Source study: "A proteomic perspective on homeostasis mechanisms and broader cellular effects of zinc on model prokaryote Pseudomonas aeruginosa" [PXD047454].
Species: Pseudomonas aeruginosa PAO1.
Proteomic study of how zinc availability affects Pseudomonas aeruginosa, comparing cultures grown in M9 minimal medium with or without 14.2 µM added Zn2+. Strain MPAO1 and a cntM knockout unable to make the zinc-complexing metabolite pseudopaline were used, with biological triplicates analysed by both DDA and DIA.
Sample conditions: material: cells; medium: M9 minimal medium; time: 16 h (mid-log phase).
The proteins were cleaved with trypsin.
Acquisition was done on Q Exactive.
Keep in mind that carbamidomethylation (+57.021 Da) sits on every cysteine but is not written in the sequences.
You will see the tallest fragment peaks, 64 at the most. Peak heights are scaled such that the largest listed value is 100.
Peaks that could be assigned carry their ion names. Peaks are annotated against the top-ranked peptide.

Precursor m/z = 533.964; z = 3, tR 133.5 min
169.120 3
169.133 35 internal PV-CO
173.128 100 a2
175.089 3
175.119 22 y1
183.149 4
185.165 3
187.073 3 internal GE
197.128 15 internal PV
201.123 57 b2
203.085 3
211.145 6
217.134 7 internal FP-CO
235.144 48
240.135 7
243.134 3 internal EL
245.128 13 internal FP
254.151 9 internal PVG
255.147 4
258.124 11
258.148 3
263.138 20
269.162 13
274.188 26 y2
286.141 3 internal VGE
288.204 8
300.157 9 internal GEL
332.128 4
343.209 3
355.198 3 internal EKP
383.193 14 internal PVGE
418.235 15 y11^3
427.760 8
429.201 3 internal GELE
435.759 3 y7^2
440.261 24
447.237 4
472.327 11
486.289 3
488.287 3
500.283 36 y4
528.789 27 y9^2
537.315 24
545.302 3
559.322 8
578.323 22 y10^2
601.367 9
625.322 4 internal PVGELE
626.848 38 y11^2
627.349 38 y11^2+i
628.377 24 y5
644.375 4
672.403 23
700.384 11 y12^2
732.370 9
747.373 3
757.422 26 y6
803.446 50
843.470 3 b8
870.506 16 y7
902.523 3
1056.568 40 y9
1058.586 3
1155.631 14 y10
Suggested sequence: SLFPVGELEKPEVR
Confidence in the match: confident
Not ruled out: none close
Formula: C73H118N18O22; Bond coverage: 10 of 13; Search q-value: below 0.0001